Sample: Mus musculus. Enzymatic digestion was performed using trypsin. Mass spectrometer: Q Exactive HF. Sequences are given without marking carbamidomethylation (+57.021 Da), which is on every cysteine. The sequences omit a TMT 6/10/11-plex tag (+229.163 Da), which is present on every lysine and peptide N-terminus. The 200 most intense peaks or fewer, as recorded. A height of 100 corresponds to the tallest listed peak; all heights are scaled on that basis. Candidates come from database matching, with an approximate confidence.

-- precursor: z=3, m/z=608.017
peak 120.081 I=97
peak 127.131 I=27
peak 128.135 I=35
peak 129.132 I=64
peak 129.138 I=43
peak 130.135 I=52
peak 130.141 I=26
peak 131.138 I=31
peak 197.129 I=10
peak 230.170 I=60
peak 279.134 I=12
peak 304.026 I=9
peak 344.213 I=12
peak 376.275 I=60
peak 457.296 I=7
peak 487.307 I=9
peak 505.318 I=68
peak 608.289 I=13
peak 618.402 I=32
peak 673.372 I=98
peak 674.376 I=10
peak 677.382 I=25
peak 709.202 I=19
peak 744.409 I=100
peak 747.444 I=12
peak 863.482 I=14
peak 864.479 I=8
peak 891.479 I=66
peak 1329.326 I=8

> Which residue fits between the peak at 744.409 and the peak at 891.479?
They sit 147.070 apart, and that matches phenylalanine (F) (residue mass 147.068).

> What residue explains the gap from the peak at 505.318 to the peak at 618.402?
The difference is 113.084, which corresponds to leucine or isoleucine (L/I), residue mass 113.084.

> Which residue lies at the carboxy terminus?
Residue: lysine (K).

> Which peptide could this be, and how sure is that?
NLTDAFLAEIEK (very strong)

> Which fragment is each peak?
{"744.41": "b5+", "673.37": "b4+", "120.08": "imm. F", "505.32": "y2+", "891.48": "b6+", "129.13": "tag reporter", "230.17": "whole tag", "376.28": "y1+", "130.14": "tag reporter", "129.14": "tag reporter", "128.14": "tag reporter", "618.40": "y3+", "131.14": "tag reporter", "127.13": "tag reporter", "130.14": "tag reporter", "863.48": "a6+", "747.44": "y4+", "344.21": "b1+", "674.38": "b4+ isotope", "487.31": "y2-H2O+", "864.48": "a6+ isotope", "457.30": "b2+"}

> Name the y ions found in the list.
y1, y2, y3 and y4.